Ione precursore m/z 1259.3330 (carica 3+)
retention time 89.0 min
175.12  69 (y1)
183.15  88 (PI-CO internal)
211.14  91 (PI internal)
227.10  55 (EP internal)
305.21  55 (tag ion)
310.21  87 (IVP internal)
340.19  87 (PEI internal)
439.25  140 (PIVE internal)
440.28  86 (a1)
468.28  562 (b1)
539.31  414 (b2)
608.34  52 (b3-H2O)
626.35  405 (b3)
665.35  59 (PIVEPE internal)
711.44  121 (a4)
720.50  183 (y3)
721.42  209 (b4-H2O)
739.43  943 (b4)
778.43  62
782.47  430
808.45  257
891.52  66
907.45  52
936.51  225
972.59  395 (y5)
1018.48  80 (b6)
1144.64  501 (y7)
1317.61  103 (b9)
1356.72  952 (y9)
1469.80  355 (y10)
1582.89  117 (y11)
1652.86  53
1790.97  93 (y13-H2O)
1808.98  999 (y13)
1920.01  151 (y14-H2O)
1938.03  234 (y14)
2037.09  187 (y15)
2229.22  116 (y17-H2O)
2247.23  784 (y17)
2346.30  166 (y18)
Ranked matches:
1) (+304.21)-YASIC(+47.98)QQNGIVPIVEPEILPDGDHDLK(+304.21)R [high, 85%]
Mods: a TMTpro tag on the N-terminus, trioxidation on C5 and a TMTpro tag on K27
Monoisotopic mass: 3774.9748 Da
Explained intensity: 89%
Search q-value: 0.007

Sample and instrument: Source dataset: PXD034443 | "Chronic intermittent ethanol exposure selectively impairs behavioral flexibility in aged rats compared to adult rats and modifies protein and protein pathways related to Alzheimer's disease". The sample comes from Rattus norvegicus. Sample details: material: hippocampus; time: young adult (8 weeks old at start); tmt mix: ethanol gavage and water gavage rats; fraction: 20. The sample was digested using trypsin. Data were collected on Q Exactive HF.